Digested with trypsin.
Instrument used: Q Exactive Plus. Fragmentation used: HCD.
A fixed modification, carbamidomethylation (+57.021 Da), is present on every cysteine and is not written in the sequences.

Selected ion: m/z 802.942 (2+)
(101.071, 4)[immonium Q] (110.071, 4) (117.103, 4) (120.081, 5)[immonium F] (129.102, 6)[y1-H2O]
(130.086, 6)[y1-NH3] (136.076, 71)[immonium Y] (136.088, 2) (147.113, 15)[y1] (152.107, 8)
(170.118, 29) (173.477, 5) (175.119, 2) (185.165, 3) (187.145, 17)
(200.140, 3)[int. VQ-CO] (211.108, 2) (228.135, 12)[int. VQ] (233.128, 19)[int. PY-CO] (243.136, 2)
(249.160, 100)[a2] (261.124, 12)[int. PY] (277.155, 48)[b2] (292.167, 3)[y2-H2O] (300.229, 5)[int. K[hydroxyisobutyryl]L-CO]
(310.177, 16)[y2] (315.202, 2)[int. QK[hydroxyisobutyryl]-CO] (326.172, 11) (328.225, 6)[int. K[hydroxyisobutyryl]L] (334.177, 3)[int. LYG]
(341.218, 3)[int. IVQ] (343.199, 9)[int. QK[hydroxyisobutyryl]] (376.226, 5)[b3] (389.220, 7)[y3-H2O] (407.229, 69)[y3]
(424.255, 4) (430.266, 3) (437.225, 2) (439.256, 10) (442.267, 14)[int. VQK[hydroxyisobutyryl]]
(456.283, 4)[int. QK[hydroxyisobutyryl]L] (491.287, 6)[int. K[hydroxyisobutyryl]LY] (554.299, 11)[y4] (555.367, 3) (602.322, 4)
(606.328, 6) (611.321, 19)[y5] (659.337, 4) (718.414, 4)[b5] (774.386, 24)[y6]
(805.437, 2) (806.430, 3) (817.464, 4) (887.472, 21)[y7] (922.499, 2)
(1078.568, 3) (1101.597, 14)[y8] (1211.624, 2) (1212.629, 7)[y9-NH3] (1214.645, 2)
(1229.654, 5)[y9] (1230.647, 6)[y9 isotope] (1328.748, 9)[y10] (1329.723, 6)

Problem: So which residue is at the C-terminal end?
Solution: K, lysine.

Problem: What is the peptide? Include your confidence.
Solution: YIVQK[hydroxyisobutyryl]LYGFPYK
Confidence in the match: probable, 90%

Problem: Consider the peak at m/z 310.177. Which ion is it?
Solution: m/z: 310.177 | Ion: y2 | Description: the last 2 residues (YK), charge 1+

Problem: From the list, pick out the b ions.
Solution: b2, b3 and b5.

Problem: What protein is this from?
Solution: Cytoplasmic dynein 1 light intermediate chain 1 (Dync1li1, Q8R1Q8), residues 299 to 310.